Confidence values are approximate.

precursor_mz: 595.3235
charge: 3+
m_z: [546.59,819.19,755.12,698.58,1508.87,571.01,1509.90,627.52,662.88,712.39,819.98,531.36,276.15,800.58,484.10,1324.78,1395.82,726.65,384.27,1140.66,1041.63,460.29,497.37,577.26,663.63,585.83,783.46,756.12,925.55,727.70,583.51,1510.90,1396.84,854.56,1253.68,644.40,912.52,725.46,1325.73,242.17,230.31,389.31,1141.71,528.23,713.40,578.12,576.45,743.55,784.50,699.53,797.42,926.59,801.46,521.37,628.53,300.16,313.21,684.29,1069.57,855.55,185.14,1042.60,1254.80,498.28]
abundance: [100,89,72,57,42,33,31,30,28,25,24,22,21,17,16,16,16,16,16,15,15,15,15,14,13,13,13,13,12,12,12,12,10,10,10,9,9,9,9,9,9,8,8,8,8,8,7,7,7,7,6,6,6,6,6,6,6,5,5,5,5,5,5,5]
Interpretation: ALDVEALAEEVLAALKE (0.99)
Elemental formula: C79H134N18O28
Mass error: -7.2 ppm
Backbone bonds with an ion: 13 of 16
Species: Chlamydomonas reinhardtii
Neutral mass: 1782.949 Da
Residues the ladder does not order: A1-L2, V4-E5, A6-L7
Peak labels:
- 276.15: y2+
- 389.31: y3+
- 460.29: y4+
- 531.36: y5+
- 644.40: y6+
- 743.55: y7+
- 800.58: y15++
- 185.14: b2+
- 300.16: b3+
- 528.23: b5+
- 712.39: b7+
- 783.46: b8+
- 912.52: b9+
- 1041.63: b10+
- 521.37: b10++
- 1140.66: b11+
- 571.01: b11++
- 1253.68: b12+
- 627.52: b12++
- 1324.78: b13+
- 662.88: b13++
- 1395.82: b14+
- 698.58: b14++
- 1508.87: b15+
- 755.12: b15++
- 819.19: b16++
- 725.46: y7-H2O+
- 854.56: y8-H2O+
- 713.40: b7+ iso1
- 784.50: b8+ iso1
- 1042.60: b10+ iso1
- 1141.71: b11+ iso1
- 1254.80: b12+ iso1
- 1325.73: b13+ iso1
- 1396.84: b14+ iso1
- 1509.90: b15+ iso1

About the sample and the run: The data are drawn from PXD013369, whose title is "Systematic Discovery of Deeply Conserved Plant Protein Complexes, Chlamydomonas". The biological source of the sample is Chlamydomonas reinhardtii. Sample details: run type: fraction series; strain: UTEX 2337 (cell wall-less); material: whole cells; extract: nuclear extract (CelLytic PN kit); method: size exclusion fractionation (BioSep-SEC-s4000), Orbitrap Fusion; fraction: 34. Proteins were subjected to digestion with trypsin. The fragment scans are low resolution (about ±0.5 m/z).